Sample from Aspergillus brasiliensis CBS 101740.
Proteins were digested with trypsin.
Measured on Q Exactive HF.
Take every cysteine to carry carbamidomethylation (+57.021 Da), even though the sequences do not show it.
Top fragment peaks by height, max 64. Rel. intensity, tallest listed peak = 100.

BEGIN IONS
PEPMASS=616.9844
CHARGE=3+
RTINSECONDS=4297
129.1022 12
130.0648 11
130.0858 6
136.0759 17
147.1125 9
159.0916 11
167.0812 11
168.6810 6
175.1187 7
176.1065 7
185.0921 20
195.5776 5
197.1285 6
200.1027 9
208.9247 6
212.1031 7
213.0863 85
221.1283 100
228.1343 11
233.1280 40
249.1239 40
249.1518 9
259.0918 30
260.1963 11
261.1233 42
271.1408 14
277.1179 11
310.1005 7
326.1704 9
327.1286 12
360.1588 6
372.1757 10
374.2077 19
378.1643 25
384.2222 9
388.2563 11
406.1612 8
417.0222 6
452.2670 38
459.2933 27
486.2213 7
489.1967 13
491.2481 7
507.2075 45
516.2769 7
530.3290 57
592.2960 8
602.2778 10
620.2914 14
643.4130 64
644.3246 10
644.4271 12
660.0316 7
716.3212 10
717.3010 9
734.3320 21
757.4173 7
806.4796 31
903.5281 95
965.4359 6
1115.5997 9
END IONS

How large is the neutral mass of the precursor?
The calculation (m/z − 1.00728) × 3 returns 1847.931 Da.

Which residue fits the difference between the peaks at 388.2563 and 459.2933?
A gap of 71.0370 fits alanine (A), residue mass 71.0371.

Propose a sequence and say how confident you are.
#1 TFEEINPDPYIAAQLK | 0.99

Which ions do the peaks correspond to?
y_1+ (147.11) | y_2+ (260.20) | y_3+ (388.26) | y_4+ (459.29) | y_5+ (530.33) | y_6+ (643.41) | y_7+ (806.48) | y_8+ (903.53) | y_8++ (452.27) | y_10+ (1115.60) | b_2+ (249.12) | b_3+ (378.16) | b_4+ (507.21) | b_5+ (620.29) | b_6+ (734.33) | y_1-H2O+ (129.10) | y_1-NH3+ (130.09) | b_3-H2O+ (360.16) | b_4-H2O+ (489.20) | b_5-H2O+ (602.28) | b_6-H2O+ (716.32) | b_6-NH3+ (717.30) | a_2+ (221.13) | a_5+ (592.30) | internal-PD-CO (185.09) | internal-AQ (200.10) | internal-NP (212.10) | internal-PD (213.09) | internal-IN (228.13) | internal-PY-CO (233.13) | internal-EE (259.09) | internal-PY (261.12) | internal-AAQ (271.14) | internal-FE (277.12) | internal-NPD (327.13) | internal-EEI (372.18) | internal-PYI (374.21) | internal-IAAQ (384.22) | internal-FEE (406.16) | internal-EEIN (486.22) | internal-PYIAA (516.28) | imm(Y) (136.08)

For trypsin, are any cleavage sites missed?
No missed cleavages.

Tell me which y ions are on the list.
y1, y2, y3, y4, y5, y6, y7, y8 and y10.

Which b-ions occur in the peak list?
b2, b3, b4, b5 and b6.

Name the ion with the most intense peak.
m/z 221.1283 is due to a_2+, that is, the first 2 residues (TF), charge 1+, minus CO.